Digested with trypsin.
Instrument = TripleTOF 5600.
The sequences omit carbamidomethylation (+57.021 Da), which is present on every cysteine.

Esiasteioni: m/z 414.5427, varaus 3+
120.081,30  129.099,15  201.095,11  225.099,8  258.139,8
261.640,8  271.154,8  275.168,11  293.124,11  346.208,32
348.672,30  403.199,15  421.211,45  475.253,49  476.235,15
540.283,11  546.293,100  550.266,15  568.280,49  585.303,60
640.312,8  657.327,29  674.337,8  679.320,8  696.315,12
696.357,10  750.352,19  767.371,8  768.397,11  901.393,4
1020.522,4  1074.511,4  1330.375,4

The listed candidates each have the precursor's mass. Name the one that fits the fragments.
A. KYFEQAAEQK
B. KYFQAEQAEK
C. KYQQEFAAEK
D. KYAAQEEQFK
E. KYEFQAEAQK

KYEFQAEAQK, labeled E.

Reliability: very high
Assignments:
- Imm-F, 120.081
- y2, 275.168
- y3, 346.208
- b5^2+, 348.672
- b3-H2O, 403.199
- b3, 421.211
- y4, 475.253
- a4, 540.283
- y5, 546.293
- b4-H2O, 550.266
- b4, 568.280
- y6-NH3, 657.327
- y6, 674.337
- b5-NH3, 679.320
- b6-NH3, 750.352
- b6, 767.371